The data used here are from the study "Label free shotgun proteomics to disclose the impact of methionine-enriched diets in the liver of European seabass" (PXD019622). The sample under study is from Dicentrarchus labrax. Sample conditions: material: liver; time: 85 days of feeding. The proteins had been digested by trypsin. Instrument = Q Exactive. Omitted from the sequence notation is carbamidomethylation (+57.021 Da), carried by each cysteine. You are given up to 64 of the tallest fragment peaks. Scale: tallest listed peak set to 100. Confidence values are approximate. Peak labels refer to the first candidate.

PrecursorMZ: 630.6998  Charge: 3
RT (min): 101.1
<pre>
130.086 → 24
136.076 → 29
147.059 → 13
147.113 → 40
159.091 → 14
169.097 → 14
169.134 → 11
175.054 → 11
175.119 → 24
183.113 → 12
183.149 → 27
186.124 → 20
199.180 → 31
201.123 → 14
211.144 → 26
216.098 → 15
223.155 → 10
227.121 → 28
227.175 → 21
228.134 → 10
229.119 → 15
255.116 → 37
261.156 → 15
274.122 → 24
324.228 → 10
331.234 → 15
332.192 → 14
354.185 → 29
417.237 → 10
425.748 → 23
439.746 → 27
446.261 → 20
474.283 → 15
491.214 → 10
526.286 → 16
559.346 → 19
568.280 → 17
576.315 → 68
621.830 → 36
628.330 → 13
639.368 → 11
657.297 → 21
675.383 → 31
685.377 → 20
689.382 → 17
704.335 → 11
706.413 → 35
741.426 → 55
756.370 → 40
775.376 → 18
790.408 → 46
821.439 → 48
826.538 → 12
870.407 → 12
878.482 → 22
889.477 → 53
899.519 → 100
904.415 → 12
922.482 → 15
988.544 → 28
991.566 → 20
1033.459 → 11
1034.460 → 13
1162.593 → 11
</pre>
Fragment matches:
m/z 147.113: y1 +K
m/z 261.156: y2 +N
m/z 689.382: y6
m/z 899.519: y8 +PL
m/z 741.426: b8
m/z 878.482: b9 +H
m/z 439.746: b9++
m/z 991.566: b10 +I
m/z 130.086: y1-NH3
m/z 216.098: internal TGG
m/z 228.134: internal GGL
m/z 324.228: internal IPL
m/z 526.286: internal PLLSD
m/z 639.368: internal PLLSDL
First choice: KTGGLGNIHIPLLSDLNK
Assignment confidence: highly likely, 90%
Not ruled out: none
Mods: none | Calculated monoisotopic mass: 1889.0734 Da | Error: +2.2 ppm | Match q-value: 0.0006